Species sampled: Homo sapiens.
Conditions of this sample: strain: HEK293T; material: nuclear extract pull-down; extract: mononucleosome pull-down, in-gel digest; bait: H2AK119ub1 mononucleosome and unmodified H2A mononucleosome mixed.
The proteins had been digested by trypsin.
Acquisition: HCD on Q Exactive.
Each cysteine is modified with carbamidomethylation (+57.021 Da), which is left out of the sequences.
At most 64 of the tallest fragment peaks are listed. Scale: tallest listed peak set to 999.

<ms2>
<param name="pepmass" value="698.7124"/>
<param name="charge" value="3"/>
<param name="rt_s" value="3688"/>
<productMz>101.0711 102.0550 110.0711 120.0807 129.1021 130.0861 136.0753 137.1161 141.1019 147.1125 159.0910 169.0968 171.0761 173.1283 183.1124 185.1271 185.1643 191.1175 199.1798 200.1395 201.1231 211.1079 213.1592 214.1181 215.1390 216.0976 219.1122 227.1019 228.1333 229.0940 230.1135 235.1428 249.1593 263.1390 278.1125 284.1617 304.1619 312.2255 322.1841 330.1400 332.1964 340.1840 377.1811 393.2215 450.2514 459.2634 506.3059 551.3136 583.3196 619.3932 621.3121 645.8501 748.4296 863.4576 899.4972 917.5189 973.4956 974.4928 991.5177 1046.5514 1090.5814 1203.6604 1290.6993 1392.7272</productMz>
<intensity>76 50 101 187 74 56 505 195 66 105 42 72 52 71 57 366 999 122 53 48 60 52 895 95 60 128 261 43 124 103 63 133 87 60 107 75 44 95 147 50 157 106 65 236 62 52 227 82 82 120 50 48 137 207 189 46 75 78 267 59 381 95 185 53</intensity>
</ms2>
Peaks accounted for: 185.1271 y1+ +R(+10.01), 322.1841 y2+ +H, 393.2215 y3+ +A, 506.3059 y4+ +L, 619.3932 y5+ +I, 748.4296 y6+ +E, 863.4576 y7+ +D, 991.5177 y8+ +Q, 1090.5814 y9+ +V, 1203.6604 y10+ +I, 1290.6993 y11+ +S, 645.8501 y11++, 213.1592 b2+ +VL, 312.2255 b3+ +V, 973.4956 y8-H2O+, 974.4928 y8-NH3+, 185.1643 a2+, 173.1283 internal-SI-CO, 183.1124 internal-SI-H2O, 200.1395 internal-VQ-CO, 201.1231 internal-SI, 216.0976 internal-NT, 228.1333 internal-VQ, 229.0940 internal-NN, 235.1428 internal-VY-CO, 263.1390 internal-VY, 278.1125 internal-YN, 330.1400 internal-NNT, 377.1811 internal-VYN, 101.0711 imm Q, 102.0550 imm E, 110.0711 imm H, 136.0753 imm Y
Suggested sequence: VLVYNNTSIVQDEILAHR(+10.01)
ID confidence: near certain
Modified residues: a heavy SILAC label on R18
Formula: C86[13C]6H150N22[15N]4O29
Theoretical neutral mass: 2093.1145 Da
Explained intensity: 70%
Backbone bonds with an ion: 13 of 17
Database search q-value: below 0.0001
From protein: DNA-directed RNA polymerases I and III subunit RPAC1 (POLR1C, O15160)
Organism: Homo sapiens
Precursor neutral mass: 2093.115 Da